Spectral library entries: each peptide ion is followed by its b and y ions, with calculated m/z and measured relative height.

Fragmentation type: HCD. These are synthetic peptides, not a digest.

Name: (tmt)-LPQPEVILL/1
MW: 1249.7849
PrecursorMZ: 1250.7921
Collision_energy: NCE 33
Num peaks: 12
245.186 20 y2
343.254 999 b1
440.307 120 b2
457.338 40 y4
568.366 889 b3
665.418 40 b4
683.434 240 y6
794.461 460 b5
893.529 589 b6
908.545 270 y8
1006.613 450 b7
1119.698 250 b8

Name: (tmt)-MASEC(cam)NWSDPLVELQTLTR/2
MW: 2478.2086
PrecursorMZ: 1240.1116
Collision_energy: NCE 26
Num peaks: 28
175.119 60 y1
276.167 30 y2
361.211 110 b1
389.251 20 y3
432.248 100 b2
490.298 40 y4
519.280 60 b3
618.357 40 y5
648.322 120 b4
731.441 120 y6
808.353 60 b5
860.484 110 y7
922.396 100 b6
959.552 50 y8
1108.475 100 b7
1169.689 999 y10
1195.507 60 b8
1284.716 60 y11
1310.534 779 b9
1371.748 100 y12
1520.671 30 b11
1557.827 40 y13
1619.740 60 b12
1671.870 30 y14
1748.782 40 b13
1831.901 40 y15
1861.866 10 b14
1960.943 10 y16

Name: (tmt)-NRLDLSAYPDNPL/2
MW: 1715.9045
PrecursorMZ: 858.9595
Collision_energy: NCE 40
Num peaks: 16
229.155 999 y2
343.198 70 y3
344.213 60 b1
464.774 250 b6 2+
500.293 400 b7 2+
555.277 50 y5
581.825 260 b8 2+
687.864 230 b10 2+
728.425 440 b4
744.886 60 b11 2+
841.509 60 b5
928.541 130 b6
999.578 290 b7
1162.642 190 b8
1374.721 210 b10
1488.764 70 b11

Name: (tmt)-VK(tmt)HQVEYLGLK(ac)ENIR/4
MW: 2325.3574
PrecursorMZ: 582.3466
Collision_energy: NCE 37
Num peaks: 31
175.119 90 y1
275.190 10 b3 3+
288.203 30 y2
317.876 270 b4 3+
329.239 20 b1
343.752 40 b2 2+
350.899 130 b5 3+
393.913 390 b6 3+
402.246 120 y3
407.743 30 y6 2+
412.281 340 b3 2+
436.253 10 y7 2+
448.268 110 b7 3+
476.311 410 b4 2+
492.795 10 y8 2+
504.969 10 b9 3+
525.845 240 b5 2+
531.289 310 y4
590.366 999 b6 2+
671.898 430 b7 2+
686.497 20 b2
701.394 370 y5
728.440 90 b8 2+
756.951 250 b9 2+
813.493 30 b10 2+
814.478 100 y6
823.555 10 b3
871.500 470 y7
984.584 70 y8
1147.647 30 y9
1276.690 10 y10

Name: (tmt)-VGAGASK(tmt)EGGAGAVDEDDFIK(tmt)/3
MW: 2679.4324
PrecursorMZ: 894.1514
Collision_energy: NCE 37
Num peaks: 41
329.239 470 b1
376.276 999 y1
386.260 180 b2
457.297 160 b3
489.360 250 y2
514.319 120 b4
515.326 150 b7 2+
579.848 230 b8 2+
585.356 120 b5
608.359 90 b9 2+
636.428 639 y3
636.869 150 b10 2+
672.388 200 b6
700.899 220 b12 2+
736.417 310 b13 2+
751.455 310 y4
785.951 140 b14 2+
843.465 350 b15 2+
866.482 90 y5
907.986 40 b16 2+
965.500 140 b17 2+
995.525 180 y6
1023.013 320 b18 2+
1029.646 20 b7
1048.549 30 y16 2+
1096.547 80 b19 2+
1110.552 130 y7
1112.578 60 y18 2+
1148.097 20 y19 2+
1153.089 30 b20 2+
1158.688 30 b8
1176.608 110 y20 2+
1209.620 50 y8
1215.710 20 b9
1272.731 10 b10
1280.657 20 y9
1337.679 50 y10
1408.716 10 y11
1465.737 20 y12
1471.827 10 b13
1522.759 30 y13

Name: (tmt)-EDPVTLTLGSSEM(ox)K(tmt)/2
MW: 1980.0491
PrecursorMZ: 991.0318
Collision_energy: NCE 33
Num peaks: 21
359.213 120 b1
376.276 90 y1
474.240 999 b2
523.311 30 y2
571.292 30 b3
652.354 10 y3
670.361 90 b4
739.386 20 y4
754.416 10 y12 2+
771.409 60 b5
826.418 20 y5
883.439 60 y6
884.493 60 b6
985.540 50 b7
996.523 30 y7
1097.571 30 y8
1098.624 30 b8
1155.646 10 b9
1210.655 10 y9
1311.703 10 y10
1507.824 40 y12

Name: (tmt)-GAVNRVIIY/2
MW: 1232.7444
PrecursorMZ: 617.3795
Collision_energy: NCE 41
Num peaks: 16
182.081 77 y1
287.192 138 b1
295.165 77 y2
358.229 584 b2
364.224 891 b5 2+
413.758 215 b6 2+
457.297 999 b3
470.301 353 b7 2+
526.843 138 b8 2+
571.340 353 b4
663.419 77 y5
727.441 61 b5
777.462 92 y6
876.530 77 y7
939.594 77 b7
947.567 77 y8

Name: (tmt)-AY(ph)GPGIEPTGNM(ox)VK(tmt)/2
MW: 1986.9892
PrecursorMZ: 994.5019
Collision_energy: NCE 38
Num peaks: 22
301.207 679 b1
376.276 999 y1
475.344 290 y2
496.276 20 y7 2+
544.237 529 b2
601.258 390 b3
622.380 60 y3
694.376 20 y11 2+
736.422 20 y4
755.333 240 b5
793.444 60 y5
868.417 390 b6
894.492 30 y6
991.544 200 y7
997.459 669 b7
1094.512 20 b8
1120.587 60 y8
1195.560 20 b9
1252.581 20 b10
1366.624 70 b11
1387.745 20 y11
1444.767 20 y12

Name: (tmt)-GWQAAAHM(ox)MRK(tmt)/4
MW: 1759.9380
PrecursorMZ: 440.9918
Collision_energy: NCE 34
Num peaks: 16
316.509 207 y5 3+
340.188 132 y6 3+
363.867 132 y7 3+
376.276 151 y1
387.546 75 y8 3+
405.730 207 y4 2+
473.271 754 b2
474.259 603 y5 2+
509.778 867 y6 2+
545.297 999 y7 2+
580.815 773 y8 2+
601.330 961 b3
644.844 38 y9 2+
672.367 415 b4
743.404 113 b5
814.441 57 b6